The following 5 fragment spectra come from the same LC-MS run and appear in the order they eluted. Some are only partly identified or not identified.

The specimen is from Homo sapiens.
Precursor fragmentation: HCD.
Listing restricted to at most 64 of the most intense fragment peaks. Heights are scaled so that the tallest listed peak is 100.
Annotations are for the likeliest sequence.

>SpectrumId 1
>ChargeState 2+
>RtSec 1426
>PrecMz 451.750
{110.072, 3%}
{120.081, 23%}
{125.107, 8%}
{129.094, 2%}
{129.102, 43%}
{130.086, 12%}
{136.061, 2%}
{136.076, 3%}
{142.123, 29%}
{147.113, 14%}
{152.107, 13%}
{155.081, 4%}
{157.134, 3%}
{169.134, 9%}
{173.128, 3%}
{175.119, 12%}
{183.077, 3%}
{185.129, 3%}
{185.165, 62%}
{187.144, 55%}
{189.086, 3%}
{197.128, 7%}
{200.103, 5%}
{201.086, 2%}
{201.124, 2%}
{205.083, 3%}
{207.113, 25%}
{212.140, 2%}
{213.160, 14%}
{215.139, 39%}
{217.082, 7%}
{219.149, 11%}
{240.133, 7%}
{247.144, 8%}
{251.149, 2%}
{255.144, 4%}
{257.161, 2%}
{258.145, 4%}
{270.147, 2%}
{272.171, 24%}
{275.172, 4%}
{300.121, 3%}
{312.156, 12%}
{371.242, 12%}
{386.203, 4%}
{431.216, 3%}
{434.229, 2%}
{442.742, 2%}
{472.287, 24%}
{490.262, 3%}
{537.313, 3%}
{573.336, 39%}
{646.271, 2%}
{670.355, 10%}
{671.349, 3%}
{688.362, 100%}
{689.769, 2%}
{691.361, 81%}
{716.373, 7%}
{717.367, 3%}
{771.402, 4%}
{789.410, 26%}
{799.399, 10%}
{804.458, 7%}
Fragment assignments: 173.128 TV-CO internal; 175.119 y1+; 187.144 a2+; 189.086 TD-CO internal; 197.128 b2-H2O+; 201.124 TV internal; 215.139 b2+; 217.082 TD internal; 255.144 y2-NH3+; 272.171 y2+; 312.156 b3-H2O+; 371.242 y3+; 386.203 y7-H2O++; 431.216 b4+; 442.742 parent-H2O++; 472.287 y4+; 573.336 y5+; 670.355 y6-H2O+; 688.362 y6+; 771.402 y7-H2O+; 789.410 y7+
Peptide: LTDTTVPR 99%
Elemental formula: C38H67N11O14; Protein's organism: Homo sapiens; Order taken from the database: none

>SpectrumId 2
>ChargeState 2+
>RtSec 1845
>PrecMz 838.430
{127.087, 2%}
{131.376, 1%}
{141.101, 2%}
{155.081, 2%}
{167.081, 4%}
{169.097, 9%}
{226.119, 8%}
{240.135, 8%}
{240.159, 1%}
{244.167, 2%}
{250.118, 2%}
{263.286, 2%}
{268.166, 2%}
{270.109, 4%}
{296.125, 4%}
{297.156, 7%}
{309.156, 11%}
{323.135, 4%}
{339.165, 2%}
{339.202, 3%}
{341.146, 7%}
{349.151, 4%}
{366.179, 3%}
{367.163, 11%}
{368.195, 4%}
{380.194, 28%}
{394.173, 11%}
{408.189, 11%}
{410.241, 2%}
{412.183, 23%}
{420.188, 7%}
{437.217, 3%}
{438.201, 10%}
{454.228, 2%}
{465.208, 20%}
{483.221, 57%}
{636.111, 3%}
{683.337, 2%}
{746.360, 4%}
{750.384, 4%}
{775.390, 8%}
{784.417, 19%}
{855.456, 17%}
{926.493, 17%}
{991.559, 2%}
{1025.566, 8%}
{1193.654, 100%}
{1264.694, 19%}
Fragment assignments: 127.087 GP-CO internal; 141.101 PA-CO internal; 155.081 GP internal; 169.097 PA internal; 226.119 GPA internal; 240.135 PAA internal; 244.167 y2+; 268.166 PAV internal; 270.109 b3+; 297.156 GPAA internal; 323.135 b4-H2O+; 339.202 APAV internal; 341.146 b4+; 394.173 b5-H2O+; 410.241 PAVAA internal; 412.183 b5+; 465.208 b6-H2O+; 483.221 b6+; 750.384 b9+; 784.417 y8+; 855.456 y9+; 926.493 y10+; 1025.566 y11+; 1193.654 y13+; 1264.694 y14+
Peptide: N[Deamidated]GPAAAPAVAAPAATEAPK 90%
Elemental formula: C73H118N20O25; Protein's organism: Homo sapiens; Order taken from the database: N1-P3, P7-A8, P12-A17, P18-K19

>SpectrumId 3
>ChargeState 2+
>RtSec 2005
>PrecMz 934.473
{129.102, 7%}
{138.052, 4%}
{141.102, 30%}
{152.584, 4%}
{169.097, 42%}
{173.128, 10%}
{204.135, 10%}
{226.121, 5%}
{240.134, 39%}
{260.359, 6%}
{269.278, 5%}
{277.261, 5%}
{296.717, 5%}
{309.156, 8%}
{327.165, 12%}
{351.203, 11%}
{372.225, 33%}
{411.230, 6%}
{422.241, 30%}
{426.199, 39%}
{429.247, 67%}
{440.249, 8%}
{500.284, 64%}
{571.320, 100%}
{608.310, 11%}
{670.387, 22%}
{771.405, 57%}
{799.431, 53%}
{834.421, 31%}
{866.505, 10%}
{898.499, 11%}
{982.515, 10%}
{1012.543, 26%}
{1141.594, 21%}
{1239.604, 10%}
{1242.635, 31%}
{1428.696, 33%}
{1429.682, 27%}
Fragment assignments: 129.102 y1-H2O+; 141.102 PA-CO internal; 169.097 PA internal; 173.128 a2+; 204.135 y2+; 226.121 AGP internal; 240.134 PAA internal; 351.203 b4-H2O+; 372.225 y4+; 422.241 b5-H2O+; 426.199 PAAGE internal; 429.247 y5+; 440.249 b5+; 500.284 y6+; 571.320 y7+; 608.310 b7-H2O+; 670.387 y8+; 799.431 y9+; 834.421 y18++; 898.499 y10+; 1012.543 y11+; 1141.594 y12+; 1242.635 y13+; 1428.696 y15+
Peptide: SIPAAGETQ[Deamidated]NVEVAAGPAGK 98%
Elemental formula: C79H130N22O30; Protein's organism: Homo sapiens; Order taken from the database: S1-I2, P3-A5, G6-E7, P17-A18, G19-K20

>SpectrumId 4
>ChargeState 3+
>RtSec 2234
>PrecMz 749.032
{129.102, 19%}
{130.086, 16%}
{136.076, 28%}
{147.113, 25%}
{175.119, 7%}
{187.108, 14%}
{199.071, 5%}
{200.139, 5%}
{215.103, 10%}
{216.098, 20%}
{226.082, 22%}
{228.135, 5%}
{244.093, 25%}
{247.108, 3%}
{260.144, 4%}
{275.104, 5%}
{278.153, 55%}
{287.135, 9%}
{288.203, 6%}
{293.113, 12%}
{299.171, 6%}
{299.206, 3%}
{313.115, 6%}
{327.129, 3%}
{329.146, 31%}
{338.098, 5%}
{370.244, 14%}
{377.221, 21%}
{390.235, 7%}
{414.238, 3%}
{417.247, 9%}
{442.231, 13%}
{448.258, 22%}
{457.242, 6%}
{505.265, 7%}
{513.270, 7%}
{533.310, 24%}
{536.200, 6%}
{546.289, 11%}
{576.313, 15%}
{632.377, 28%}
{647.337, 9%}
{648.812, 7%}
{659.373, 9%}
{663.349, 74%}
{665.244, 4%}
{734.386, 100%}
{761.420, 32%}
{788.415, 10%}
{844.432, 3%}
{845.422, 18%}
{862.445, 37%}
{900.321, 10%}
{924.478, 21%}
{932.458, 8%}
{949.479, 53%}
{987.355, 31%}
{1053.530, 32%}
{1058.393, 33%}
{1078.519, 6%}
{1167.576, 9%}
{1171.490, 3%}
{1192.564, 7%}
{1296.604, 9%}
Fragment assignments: 129.102 y1-H2O+; 130.086 y1-NH3+; 136.076 imm. Y; 147.113 y1+; 216.098 SQ internal; 226.082 EN-H2O internal; 244.093 EN internal; 260.144 y2-H2O+; 275.104 EY-H2O internal; 278.153 y2+; 287.135 SQA internal; 293.113 EY internal; 299.171 QAV internal; 299.206 b3+; 370.244 b4+; 377.221 y3+; 448.258 y4+; 533.310 b5+; 536.200 EYEN internal; 576.313 y5+; 632.377 b6+; 648.812 b11++; 663.349 y6+; 734.386 y7+; 761.420 b7+; 844.432 y8-H2O+; 845.422 y8-NH3+; 862.445 y8+; 924.478 b8+; 932.458 y9-NH3+; 949.479 y9+; 1053.530 b9+; 1078.519 y10+; 1167.576 b10+; 1192.564 y11+; 1296.604 b11+
Peptide: KGLAYVEYENESQASQAVMK 99%
Elemental formula: C97H153N25O34S; Protein's organism: Homo sapiens; Order taken from the database: K1-L3

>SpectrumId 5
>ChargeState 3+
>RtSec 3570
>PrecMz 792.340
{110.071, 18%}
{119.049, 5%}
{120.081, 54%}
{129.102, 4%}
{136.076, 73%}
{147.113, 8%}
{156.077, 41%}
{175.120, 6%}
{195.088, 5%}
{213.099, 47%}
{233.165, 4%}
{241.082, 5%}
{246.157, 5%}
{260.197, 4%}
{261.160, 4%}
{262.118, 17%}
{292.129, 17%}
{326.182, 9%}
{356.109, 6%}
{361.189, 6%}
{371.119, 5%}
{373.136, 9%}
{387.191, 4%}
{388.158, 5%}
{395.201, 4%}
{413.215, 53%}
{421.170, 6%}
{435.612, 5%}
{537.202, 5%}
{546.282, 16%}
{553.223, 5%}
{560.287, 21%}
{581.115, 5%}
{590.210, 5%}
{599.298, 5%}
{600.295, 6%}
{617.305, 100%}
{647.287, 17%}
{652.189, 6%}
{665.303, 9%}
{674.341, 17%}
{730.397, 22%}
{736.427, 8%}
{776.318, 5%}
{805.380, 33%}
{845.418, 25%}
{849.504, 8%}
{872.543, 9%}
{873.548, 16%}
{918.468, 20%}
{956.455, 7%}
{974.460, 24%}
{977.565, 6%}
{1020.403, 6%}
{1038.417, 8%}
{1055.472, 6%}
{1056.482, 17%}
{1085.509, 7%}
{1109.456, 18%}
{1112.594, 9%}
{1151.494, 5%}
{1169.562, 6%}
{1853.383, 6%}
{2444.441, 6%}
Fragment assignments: 110.071 imm. H; 120.081 imm. F; 136.076 imm. Y; 156.077 y1+; 195.088 y2-H2O+; 213.099 y2+; 292.129 SFG internal; 326.182 y3+; 395.201 y4-H2O+; 413.215 y4+; 421.170 SFGE internal; 560.287 y5+; 599.298 y6-H2O+; 617.305 y6+; 647.287 b6-H2O+; 665.303 b6+; 730.397 y7+; 776.318 b7-H2O+; 845.418 y8+; 956.455 y9-H2O+; 974.460 y9+; 1020.403 b9-H2O+; 1038.417 b9+; 1085.509 y10-H2O+; 1109.456 b10+
Peptide: MSFGEIEEDAYQ[Deamidated]EDLGFSLGH 55%; else MSFGEIEEDAYQEDLGFSLGH at M+1 40%
The 1 Da shift has two readings: isotope or deamidation.
Protein's organism: Homo sapiens